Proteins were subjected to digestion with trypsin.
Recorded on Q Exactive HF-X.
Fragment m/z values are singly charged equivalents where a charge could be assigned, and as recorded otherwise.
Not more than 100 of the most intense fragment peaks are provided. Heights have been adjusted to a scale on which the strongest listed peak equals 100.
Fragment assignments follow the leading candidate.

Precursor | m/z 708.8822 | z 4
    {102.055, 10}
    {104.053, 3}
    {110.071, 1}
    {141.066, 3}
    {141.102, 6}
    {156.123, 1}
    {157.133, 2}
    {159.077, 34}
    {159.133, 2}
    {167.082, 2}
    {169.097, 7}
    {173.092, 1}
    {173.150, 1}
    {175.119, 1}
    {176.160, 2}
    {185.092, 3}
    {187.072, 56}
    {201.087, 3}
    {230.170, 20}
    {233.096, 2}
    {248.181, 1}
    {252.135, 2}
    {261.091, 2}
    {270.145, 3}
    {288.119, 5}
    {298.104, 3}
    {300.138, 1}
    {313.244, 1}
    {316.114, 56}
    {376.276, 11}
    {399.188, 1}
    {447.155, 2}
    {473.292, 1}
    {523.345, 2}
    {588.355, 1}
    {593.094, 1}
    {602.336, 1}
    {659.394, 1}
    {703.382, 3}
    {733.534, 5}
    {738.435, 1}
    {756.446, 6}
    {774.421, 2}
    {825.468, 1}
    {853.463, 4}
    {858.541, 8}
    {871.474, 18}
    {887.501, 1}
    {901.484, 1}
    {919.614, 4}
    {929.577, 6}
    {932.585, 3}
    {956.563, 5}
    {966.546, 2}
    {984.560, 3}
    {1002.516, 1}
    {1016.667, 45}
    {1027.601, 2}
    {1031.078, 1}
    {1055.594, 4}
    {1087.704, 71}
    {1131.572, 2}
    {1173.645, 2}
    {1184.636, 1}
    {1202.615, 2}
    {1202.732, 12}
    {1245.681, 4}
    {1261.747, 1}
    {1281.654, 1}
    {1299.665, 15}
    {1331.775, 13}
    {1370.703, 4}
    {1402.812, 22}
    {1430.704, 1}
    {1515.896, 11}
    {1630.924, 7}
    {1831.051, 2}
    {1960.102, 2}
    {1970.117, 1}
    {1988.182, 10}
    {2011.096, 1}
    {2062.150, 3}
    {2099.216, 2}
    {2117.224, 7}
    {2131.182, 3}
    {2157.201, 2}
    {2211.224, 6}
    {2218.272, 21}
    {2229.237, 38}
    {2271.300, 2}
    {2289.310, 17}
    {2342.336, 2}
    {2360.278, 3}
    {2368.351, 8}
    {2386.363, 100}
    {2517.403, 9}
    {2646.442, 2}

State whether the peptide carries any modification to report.
Yes, record a TMT 6/10/11-plex tag on K9, a TMT 6/10/11-plex tag on K18 and a TMT 6/10/11-plex tag on K19.

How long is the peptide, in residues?
Length: 19 residues.

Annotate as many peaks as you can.
E immonium 102.06, M immonium 104.05, int PA-CO 141.10, a2 159.08, int PA 169.10, int AT 173.09, b2 187.07, int AE 201.09, intact tag 230.17, int EM-CO 233.10, int PAT-H2O 252.14, int EM 261.09, int PAT 270.15, a3 288.12, b3-H2O 298.10, int MPA 300.14, b3 316.11, y1 376.28, int PATE 399.19, b4 447.16, int K[TMT6plex]D 473.29, int TEK[TMT6plex] 588.36, int EK[TMT6plex]D 602.34, int ATEK[TMT6plex] 659.39, int TEK[TMT6plex]D 703.38, y2 733.53, int PATEK[TMT6plex] 756.45, int PATEK[TMT6plex]D 871.47, y3 919.61, y4 1016.67, y5 1087.70, y6 1202.73, y7 1331.78, y8 1402.81, b11 1430.70, y9 1515.90, y10 1630.92, y11 1988.18, y12-H2O 2099.22, y12 2117.22, y13 2218.27, y14-H2O 2271.30, y14 2289.31, y15-H2O 2368.35, y15 2386.36, y16 2517.40, y17 2646.44

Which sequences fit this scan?
DAEMPATEK[TMT6plex]DLAEDAPWK[TMT6plex]K[TMT6plex]
Est. probability: 0.99
Could also be: none

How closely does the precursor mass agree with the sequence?
Referenced to the computed m/z of 708.8819, the error is +0.5 ppm.

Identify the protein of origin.
Filamin-A (FLNA, P21333), residues 25 to 43.

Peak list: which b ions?
b2, b3, b4 and b11.